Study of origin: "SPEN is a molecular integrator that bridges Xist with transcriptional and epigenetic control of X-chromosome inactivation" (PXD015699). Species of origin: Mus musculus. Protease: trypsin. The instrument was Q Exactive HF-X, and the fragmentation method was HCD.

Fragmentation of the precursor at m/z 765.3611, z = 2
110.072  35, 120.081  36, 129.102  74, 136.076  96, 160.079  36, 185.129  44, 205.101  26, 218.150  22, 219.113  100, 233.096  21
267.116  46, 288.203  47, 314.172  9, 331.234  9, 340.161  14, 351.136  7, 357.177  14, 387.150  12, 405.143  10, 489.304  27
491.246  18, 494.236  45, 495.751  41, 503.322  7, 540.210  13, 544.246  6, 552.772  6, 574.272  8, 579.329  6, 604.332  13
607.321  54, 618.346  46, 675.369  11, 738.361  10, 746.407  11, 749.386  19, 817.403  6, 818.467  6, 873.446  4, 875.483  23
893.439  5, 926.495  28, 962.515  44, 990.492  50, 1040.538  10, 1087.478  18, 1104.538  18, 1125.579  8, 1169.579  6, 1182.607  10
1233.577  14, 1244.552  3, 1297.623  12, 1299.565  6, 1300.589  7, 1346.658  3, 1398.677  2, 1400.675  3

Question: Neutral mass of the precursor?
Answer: Applying (m/z − 1.00728) × 2 yields 1528.708 Da.

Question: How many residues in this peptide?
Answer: 15 residues.

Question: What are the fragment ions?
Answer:
* 218.150 = y2 +AK
* 331.234 = y3 +L
* 503.322 = y5 +TA
* 818.467 = y8 +SDL
* 875.483 = y9 +G
* 962.515 = y10 +S
* 1125.579 = y11 +Y
* 1182.607 = y12 +G
* 1297.623 = y13 +D
* 1398.677 = y14 +T
* 233.096 = b2 +MT
* 405.143 = b4 +DG
* 129.102 = y1-H2O
* 205.101 = a2
* 136.076 = immonium Y

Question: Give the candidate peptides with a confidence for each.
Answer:
1) MTDGYSGSDLTALAK: 98%
Looks chimeric with: LAIENPM(ox)AALSAEGK (2+), giving b2 185.129, y5 491.246, y6 604.332, y7 675.369, y8 746.407, y9 893.439, y10 990.492, y11 1104.538, y12 1233.577, y13 1346.658